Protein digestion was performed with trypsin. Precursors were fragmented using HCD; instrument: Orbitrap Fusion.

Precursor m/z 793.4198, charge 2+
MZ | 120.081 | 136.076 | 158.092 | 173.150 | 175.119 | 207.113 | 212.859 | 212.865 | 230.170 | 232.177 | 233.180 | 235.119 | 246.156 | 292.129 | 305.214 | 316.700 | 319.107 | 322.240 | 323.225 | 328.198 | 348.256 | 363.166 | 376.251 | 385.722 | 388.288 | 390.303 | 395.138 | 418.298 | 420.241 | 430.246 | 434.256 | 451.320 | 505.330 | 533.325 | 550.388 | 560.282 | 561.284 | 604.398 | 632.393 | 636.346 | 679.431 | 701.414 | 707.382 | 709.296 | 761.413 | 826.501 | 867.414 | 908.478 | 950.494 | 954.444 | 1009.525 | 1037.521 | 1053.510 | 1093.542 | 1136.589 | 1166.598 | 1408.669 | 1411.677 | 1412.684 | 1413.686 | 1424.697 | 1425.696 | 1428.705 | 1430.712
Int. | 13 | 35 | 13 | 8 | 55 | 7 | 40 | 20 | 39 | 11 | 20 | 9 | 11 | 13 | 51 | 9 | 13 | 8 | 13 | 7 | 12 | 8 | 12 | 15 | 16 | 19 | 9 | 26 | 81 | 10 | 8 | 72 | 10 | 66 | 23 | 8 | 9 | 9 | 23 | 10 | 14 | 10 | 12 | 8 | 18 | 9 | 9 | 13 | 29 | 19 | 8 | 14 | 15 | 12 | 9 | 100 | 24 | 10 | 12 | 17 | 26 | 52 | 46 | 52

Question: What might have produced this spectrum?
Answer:
1) (+304.21)-DLVSC(+57.02)AYQVAR: 99%

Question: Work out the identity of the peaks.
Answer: 136.076 is imm Y; 158.092 is y1-NH3; 175.119 is y1; 246.156 is y2; 305.214 is intact tag; 319.107 is int(SC(+57.02)A); 328.198 is y3-NH3; 363.166 is int(AYQ); 395.138 is int(C(+57.02)AY); 420.241 is b1; 505.330 is a2; 533.325 is b2; 604.398 is a3; 632.393 is b3; 636.346 is y5; 701.414 is b4-H2O; 707.382 is y6; 867.414 is y7; 950.494 is b6; 954.444 is y8; 1053.510 is y9; 1166.598 is y10

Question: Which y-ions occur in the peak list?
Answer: y1, y2, y5, y6, y7, y8, y9 and y10.

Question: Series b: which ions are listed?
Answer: b1, b2, b3 and b6.

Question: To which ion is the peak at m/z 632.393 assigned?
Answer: m/z 632.393: b3, the first 3 residues (DLV), charge 1+.